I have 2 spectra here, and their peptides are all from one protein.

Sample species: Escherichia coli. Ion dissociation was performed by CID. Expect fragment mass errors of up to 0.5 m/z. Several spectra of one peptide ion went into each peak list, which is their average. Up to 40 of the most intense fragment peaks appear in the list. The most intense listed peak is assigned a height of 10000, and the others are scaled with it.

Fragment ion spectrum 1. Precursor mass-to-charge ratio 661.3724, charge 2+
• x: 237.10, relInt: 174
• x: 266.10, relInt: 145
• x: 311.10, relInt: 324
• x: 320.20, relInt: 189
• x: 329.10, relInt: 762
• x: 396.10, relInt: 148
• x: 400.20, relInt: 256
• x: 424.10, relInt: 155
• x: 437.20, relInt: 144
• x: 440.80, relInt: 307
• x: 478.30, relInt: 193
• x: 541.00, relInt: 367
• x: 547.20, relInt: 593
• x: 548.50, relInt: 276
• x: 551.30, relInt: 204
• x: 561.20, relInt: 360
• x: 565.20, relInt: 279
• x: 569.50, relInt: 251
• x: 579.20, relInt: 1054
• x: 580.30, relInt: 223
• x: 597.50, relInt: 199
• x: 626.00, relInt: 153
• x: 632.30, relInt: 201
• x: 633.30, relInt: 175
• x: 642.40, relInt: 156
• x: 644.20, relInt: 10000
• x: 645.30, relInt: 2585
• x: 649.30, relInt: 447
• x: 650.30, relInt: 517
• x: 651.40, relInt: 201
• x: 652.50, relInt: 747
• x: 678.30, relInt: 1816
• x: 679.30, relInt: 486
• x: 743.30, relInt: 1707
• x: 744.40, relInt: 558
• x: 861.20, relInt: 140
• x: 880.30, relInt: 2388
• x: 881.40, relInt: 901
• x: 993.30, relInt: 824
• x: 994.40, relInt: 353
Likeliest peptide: AGLSIHVPFAPGR
Estimated probability: 99%
Assignments: {"y4": 400.20, "y5": 547.20, "y6": 644.20, "y7": 743.30, "y8": 880.30, "y8^2+": 440.80, "b6": 579.20, "b7": 678.30, "b5-H2O": 424.10, "b6-H2O": 561.20, "a6": 551.30, "a7": 650.30, "b10 or y9": 993.30, "b6 13C": 580.30, "y6 13C": 645.30, "b7 13C": 679.30, "y7 13C": 744.40, "y8 13C": 881.40}

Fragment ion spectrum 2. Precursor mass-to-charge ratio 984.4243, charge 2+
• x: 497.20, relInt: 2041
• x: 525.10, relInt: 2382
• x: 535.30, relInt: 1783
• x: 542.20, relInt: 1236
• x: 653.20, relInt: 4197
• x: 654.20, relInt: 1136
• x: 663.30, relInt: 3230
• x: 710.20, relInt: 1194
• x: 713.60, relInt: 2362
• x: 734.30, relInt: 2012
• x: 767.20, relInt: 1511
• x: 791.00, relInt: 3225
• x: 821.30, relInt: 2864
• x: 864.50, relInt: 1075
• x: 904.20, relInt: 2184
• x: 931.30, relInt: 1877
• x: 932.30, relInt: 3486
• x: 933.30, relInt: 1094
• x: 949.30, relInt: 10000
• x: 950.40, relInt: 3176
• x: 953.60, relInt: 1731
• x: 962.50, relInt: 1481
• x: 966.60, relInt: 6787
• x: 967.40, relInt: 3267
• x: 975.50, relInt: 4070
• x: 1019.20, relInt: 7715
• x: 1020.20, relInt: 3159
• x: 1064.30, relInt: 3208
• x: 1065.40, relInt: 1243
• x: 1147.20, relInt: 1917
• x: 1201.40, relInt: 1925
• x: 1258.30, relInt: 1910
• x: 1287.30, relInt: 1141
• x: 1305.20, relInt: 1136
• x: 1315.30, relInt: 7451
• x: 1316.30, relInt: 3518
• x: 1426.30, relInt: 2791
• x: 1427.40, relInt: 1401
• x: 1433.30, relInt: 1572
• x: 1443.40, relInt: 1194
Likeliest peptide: C(+39.99)PFHQGGHDQSAGAGTTTR
Estimated probability: 99%
Assignments: {"y5": 535.30, "y7": 663.30, "y8": 734.30, "y9": 821.30, "y10": 949.30, "y11": 1064.30, "y12": 1201.40, "y13": 1258.30, "y14": 1315.30, "y15": 1443.40, "y16^2+": 791.00, "y17^2+": 864.50, "b4": 525.10, "b5": 653.20, "b6": 710.20, "b7": 767.20, "b8": 904.20, "b9": 1019.20, "b10": 1147.20, "b12": 1305.20, "b14": 1433.30, "y10-H2O": 931.30, "b12-H2O": 1287.30, "a4": 497.20, "precursor-H2O^2+": 975.50, "b5 13C": 654.20, "y10 13C": 950.40, "b9 13C": 1020.20, "y11 13C": 1065.40, "y14 13C": 1316.30}

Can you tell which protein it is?
Catalase-peroxidase (katG, P13029).

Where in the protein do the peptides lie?
CPFHQGGHDQSAGAGTTTR (16-34), AGLSIHVPFAPGR (544-556).

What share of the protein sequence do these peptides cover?
The protein has 726 residues and they cover 32 of them (4%).